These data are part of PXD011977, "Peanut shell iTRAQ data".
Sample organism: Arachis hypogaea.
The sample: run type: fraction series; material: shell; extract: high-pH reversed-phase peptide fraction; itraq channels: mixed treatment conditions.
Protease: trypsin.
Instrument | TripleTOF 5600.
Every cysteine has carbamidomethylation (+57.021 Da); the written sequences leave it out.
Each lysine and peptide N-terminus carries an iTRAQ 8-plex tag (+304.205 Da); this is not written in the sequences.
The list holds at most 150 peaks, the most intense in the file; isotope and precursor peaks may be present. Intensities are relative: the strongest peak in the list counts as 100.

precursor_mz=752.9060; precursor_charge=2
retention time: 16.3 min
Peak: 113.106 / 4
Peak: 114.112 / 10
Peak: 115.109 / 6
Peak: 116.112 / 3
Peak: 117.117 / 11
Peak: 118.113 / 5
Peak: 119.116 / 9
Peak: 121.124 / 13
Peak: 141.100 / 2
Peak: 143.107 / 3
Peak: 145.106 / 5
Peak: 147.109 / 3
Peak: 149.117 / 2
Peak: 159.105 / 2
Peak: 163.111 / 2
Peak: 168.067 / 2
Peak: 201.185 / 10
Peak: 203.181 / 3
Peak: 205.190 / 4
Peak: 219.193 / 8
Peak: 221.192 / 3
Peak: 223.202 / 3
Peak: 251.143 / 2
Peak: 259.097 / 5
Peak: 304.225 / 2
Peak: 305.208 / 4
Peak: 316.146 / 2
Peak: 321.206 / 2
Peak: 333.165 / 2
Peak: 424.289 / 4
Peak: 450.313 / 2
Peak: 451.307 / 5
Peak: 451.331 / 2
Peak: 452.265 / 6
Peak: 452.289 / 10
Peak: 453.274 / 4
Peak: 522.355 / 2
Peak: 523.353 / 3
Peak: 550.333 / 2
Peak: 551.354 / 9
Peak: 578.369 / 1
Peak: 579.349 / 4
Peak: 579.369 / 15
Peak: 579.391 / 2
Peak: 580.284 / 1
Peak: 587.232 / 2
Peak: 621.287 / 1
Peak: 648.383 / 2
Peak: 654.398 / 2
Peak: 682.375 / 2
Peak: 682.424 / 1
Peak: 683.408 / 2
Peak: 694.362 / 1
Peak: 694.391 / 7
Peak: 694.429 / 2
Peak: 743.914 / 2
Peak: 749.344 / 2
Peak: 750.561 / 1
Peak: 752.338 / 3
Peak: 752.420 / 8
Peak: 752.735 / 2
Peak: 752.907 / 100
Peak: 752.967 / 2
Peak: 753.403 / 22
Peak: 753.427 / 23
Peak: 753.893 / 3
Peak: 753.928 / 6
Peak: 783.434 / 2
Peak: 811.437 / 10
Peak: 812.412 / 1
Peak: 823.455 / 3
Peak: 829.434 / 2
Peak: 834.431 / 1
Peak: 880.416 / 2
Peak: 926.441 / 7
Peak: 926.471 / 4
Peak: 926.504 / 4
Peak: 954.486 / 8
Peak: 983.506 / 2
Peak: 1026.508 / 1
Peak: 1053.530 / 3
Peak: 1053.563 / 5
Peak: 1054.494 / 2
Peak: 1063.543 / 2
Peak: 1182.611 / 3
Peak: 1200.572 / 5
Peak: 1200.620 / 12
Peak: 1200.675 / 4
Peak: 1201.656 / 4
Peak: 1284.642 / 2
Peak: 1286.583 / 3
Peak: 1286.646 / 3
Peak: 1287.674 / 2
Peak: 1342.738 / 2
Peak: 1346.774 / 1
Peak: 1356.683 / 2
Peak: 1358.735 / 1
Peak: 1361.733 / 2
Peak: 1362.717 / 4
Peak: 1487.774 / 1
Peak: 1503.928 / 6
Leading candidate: FVMEN(+0.98)GAK (very strong)
Molecular formula: C53[13C]14H109N15[15N]2O19S; Precursor mass error: -16.1 ppm; Intensity explained: 26%; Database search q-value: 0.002; Observed mass: 1503.797 Da; Residues whose order the peaks leave open: A7-K8
Matched peaks: 579.369 -> y3, 117.117 -> reporter ion, 452.289 -> b1, 811.437 -> b4, 114.112 -> reporter ion, 551.354 -> b2, 119.116 -> reporter ion, 954.486 -> y6, 694.391 -> y4, 115.109 -> reporter ion, 1053.563 -> y7, 118.113 -> reporter ion, 424.289 -> a1, 113.106 -> reporter ion, 926.471 -> b5, 823.455 -> y5, 116.112 -> reporter ion, 523.353 -> a2, 522.355 -> y2, 983.506 -> b6, 654.398 -> a3, 743.914 -> p-H2O^2